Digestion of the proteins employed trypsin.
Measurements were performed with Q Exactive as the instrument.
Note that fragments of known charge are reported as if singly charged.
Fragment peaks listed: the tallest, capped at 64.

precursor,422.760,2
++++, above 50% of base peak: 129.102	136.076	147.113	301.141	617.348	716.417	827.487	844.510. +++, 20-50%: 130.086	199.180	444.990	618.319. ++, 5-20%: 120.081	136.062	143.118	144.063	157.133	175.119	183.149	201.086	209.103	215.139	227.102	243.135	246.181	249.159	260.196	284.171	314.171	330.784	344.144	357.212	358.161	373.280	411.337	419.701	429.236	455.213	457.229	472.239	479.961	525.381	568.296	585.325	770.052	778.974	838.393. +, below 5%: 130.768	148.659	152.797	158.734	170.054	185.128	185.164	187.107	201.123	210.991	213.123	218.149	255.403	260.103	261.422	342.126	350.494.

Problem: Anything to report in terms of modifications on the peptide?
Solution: None to report.

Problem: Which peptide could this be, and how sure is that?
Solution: {"KVEDLLK": "secure, 99%"}

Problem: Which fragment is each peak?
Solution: y1-H2O (129.102) | y1-NH3 (130.086) | y1 (147.113) | y2 (260.196) | int VED (344.144) | b3 (357.212) | int EDL (358.161) | y3 (373.280) | b4-NH3 (455.213) | int VEDL (457.229) | b4 (472.239) | b5-NH3 (568.296) | b5 (585.325) | y5 (617.348) | y6 (716.417) | precursor (844.510)

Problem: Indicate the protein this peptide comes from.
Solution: Probable disease resistance protein At5g45510 (At5g45510, Q8VZC7), residues 133 to 139.

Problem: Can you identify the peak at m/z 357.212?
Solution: For m/z 357.212, the assignment is b3: the first 3 residues (KVE), charge 1+.